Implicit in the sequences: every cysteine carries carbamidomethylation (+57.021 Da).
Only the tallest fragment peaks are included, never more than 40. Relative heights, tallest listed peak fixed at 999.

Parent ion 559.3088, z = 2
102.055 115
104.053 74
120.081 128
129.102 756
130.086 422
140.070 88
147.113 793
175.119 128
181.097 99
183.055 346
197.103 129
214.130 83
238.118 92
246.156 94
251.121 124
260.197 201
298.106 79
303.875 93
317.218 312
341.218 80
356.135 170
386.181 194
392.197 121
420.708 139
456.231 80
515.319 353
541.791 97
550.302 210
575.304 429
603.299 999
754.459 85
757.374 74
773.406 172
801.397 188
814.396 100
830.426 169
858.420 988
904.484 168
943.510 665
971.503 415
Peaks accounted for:
147.113 y(1) +K
260.197 y(2) +L
317.218 y(3) +G
515.319 y(5) +PT
904.484 y(10)
214.130 b(2) +GR
456.231 b(6)
603.299 b(7) +F
801.397 b(9) +PT
858.420 b(10) +G
971.503 b(11) +L
129.102 y(1)-H2O
130.086 y(1)-NH3
197.103 b(2)-NH3
392.197 b(9)-H2O++
420.708 b(10)-H2O++
575.304 a(7)
773.406 a(9)
830.426 a(10)
943.510 a(11)
550.302 parent-H2O++
120.081 imm. F
Assignment: GRGGAGFPTGLK (0.99)
PTMs: none | Calculated mass: 1116.6040 Da | Mass error: -0.8 ppm | Intensity explained: 79% | Backbone bonds with an ion: 6 of 11 | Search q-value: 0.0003 | From protein: NADH dehydrogenase [ubiquinone] flavoprotein 1, mitochondrial (NDUFV1, P49821) | Organism: Homo sapiens | Observed mass: 1116.603 Da | Order not shown by the fragments: G1-R2, G3-G6, P8-T9

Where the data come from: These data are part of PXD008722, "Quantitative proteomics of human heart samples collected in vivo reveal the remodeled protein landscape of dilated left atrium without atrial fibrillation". Derived from Homo sapiens. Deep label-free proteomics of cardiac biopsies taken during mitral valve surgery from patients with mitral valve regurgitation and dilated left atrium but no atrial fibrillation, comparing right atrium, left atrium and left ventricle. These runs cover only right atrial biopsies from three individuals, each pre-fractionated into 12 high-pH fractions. Experimental condition: material: right atrium biopsy; clinical group: mitral valve regurgitation; fraction: 6. Digested with trypsin. Fragmentation was carried out by HCD, with Q Exactive as the instrument.